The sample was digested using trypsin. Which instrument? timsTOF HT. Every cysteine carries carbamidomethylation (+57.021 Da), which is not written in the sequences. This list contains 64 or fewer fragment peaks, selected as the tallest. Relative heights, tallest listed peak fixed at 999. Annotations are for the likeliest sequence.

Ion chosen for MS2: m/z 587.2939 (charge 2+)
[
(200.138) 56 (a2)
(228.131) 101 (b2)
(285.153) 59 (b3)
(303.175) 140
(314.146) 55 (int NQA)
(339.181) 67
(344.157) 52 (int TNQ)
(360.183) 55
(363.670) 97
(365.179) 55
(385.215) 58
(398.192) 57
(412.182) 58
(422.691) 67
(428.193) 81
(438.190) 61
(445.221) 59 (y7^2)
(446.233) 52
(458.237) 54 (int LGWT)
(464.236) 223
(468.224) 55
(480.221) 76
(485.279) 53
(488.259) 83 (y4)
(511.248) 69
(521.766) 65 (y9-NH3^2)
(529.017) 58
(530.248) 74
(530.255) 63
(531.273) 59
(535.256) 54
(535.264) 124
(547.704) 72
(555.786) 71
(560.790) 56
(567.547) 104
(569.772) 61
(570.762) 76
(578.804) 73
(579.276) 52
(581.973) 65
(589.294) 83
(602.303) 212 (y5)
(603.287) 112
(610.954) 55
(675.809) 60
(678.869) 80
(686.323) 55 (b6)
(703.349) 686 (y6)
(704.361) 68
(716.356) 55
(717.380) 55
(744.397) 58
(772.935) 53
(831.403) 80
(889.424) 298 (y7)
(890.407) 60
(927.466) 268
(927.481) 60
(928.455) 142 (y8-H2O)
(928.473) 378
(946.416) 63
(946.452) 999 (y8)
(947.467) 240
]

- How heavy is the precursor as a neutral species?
  Using (m/z − 1.00728) × 2, the mass is 1172.573 Da.

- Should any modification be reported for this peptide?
  No, nothing to report.

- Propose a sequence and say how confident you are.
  {"NLGWTNQANR": 0.99}

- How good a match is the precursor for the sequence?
  Calculated m/z: 587.2916; error: +3.9 ppm.